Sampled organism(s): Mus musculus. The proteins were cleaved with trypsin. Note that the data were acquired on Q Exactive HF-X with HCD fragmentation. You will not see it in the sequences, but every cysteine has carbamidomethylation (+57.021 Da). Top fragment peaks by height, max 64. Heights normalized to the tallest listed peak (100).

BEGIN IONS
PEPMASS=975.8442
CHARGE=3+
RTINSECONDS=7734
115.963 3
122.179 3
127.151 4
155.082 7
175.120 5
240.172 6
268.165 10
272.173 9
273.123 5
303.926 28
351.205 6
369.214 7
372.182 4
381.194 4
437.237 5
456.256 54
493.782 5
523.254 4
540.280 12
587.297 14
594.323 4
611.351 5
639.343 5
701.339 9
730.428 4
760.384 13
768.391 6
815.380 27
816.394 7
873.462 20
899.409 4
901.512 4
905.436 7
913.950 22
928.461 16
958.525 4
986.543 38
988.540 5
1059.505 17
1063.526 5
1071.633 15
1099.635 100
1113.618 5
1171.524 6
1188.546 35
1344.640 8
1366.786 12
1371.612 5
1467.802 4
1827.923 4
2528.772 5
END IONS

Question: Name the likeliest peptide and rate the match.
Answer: RVPFMELIIPGITNGVEMLNNMPSPR
Certainty: near certain

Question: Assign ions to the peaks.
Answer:
- internal-PG, 155.082
- y1, 175.120
- internal-IPG, 268.165
- y2, 272.173
- internal-PGIT, 369.214
- b6-NH3²⁺, 372.182
- b7²⁺, 437.237
- y4, 456.256
- b8²⁺, 493.782
- internal-PGITNG, 540.280
- y5, 587.297
- y6, 701.339
- b6, 760.384
- y7, 815.380
- b7, 873.462
- y17-NH3²⁺, 905.436
- y17²⁺, 913.950
- y8, 928.461
- b8, 986.543
- y9, 1059.505
- a9, 1071.633
- b9, 1099.635
- y10-NH3, 1171.524
- y10, 1188.546
- y12, 1344.640
- b12, 1366.786

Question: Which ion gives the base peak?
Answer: The annotation at m/z 1099.635 is b9, which stands for the first 9 residues (RVPFMELII), charge 1+.

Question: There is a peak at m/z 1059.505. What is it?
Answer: m/z 1059.505 is y9: the last 9 residues (MLNNMPSPR), charge 1+.